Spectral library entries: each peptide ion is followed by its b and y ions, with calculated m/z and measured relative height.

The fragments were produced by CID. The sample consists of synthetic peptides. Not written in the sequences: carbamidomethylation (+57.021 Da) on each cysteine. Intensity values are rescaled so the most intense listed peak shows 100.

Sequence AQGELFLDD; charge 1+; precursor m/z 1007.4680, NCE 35
[499.251, 9.0] (b5);[509.224, 23.0] (y4);[622.308, 16.0] (y5);[646.320, 18.0] (b6);[759.404, 73.0] (b7);[808.372, 21.0] (y7);[874.430, 100.0] (b8);[936.431, 2.0] (y8)

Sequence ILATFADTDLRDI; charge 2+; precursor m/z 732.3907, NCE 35
[227.175, 10.0] (b2);[247.129, 6.0] (y2);[298.213, 9.0] (b3);[399.260, 10.0] (b4);[403.230, 28.0] (y3);[459.730, 2.0] (y8++);[516.314, 46.0] (y4);[533.264, 4.0] (y9++);[546.329, 20.0] (b5);[583.788, 6.0] (y10++)
[609.330, 46.0] (b11++);[617.366, 14.0] (b6);[619.307, 19.0] (y11++);[631.341, 18.0] (y5);[666.843, 100.0] (b12++);[675.849, 9.0] (y12++);[833.440, 7.0] (b8);[847.416, 59.0] (y7);[918.453, 96.0] (y8);[948.467, 19.0] (b9)
[1061.551, 13.0] (b10);[1065.521, 52.0] (y9);[1166.569, 37.0] (y10);[1217.652, 21.0] (b11);[1237.606, 49.0] (y11);[1332.679, 5.0] (b12);[1350.690, 1.0] (y12)

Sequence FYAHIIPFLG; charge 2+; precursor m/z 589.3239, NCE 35
[189.123, 3.0] (y2);[433.245, 47.0] (y4);[434.258, 6.0] (y8++);[495.266, 20.0] (b8++);[546.329, 2.0] (y5);[551.808, 100.0] (b9++);[632.319, 3.0] (b5);[745.403, 51.0] (b6);[842.456, 1.0] (b7);[989.524, 19.0] (b8)

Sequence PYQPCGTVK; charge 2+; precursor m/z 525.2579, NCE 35
[261.123, 23.0] (b2);[389.182, 41.0] (b3);[404.250, 3.0] (y4);[476.731, 2.0] (y8++);[564.281, 1.0] (y5);[661.334, 100.0] (y6);[789.392, 31.0] (y7);[903.403, 2.0] (b8);[952.456, 7.0] (y8)

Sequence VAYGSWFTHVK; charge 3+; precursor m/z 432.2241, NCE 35
[171.113, 9.0] (b2);[316.182, 1.0] (y5++);[481.248, 4.0] (y8++);[484.288, 2.0] (y4);[562.780, 100.0] (y9++);[598.298, 30.0] (y10++);[631.356, 2.0] (y5)

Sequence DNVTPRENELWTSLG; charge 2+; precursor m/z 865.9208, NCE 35
[377.203, 8.9] (y4);[430.193, 7.1] (b4);[563.282, 12.5] (y5);[651.328, 3.6] (y11++);[676.366, 7.1] (y6);[677.823, 8.9] (b11++);[683.347, 1.8] (b6);[701.852, 5.4] (y12++);[728.347, 30.3] (b12++);[751.386, 8.9] (y13++)
[771.863, 39.3] (b13++);[805.409, 16.1] (y7);[808.407, 12.5] (y14++);[812.390, 17.9] (b7);[828.405, 100.0] (b14++);[926.433, 3.6] (b8);[1055.475, 8.9] (b9);[1168.559, 26.8] (b10);[1301.648, 16.1] (y11);[1354.639, 32.2] (b11)
[1402.696, 7.1] (y12);[1455.686, 10.7] (b12)

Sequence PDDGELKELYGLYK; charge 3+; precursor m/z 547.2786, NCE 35
[212.134, 1.0] (y3++);[213.087, 9.0] (b2);[240.644, 2.0] (y4++);[310.176, 11.0] (y2);[322.176, 3.0] (y5++);[328.114, 12.0] (b3);[378.182, 2.0] (b7++);[378.718, 2.0] (y6++);[385.135, 8.0] (b4);[423.260, 4.0] (y3)
[442.703, 11.0] (b8++);[443.239, 5.0] (y7++);[480.282, 31.0] (y4);[499.245, 15.0] (b9++);[507.287, 15.0] (y8++);[514.178, 40.0] (b5);[563.829, 63.0] (y9++);[580.777, 3.0] (b10++);[609.288, 12.0] (b11++);[627.262, 17.0] (b6)
[628.350, 10.0] (y10++);[643.345, 33.0] (y5);[656.861, 24.0] (y11++);[665.830, 8.0] (b12++);[714.374, 96.0] (y12++);[747.362, 15.0] (b13++);[755.357, 15.0] (b7);[756.429, 41.0] (y6);[771.888, 100.0] (y13++);[884.400, 4.0] (b8)
[885.472, 40.0] (y7);[997.484, 2.0] (b9);[1013.567, 1.0] (y8);[1126.651, 1.0] (y9);[1160.547, 2.0] (b10);[1330.652, 3.0] (b12)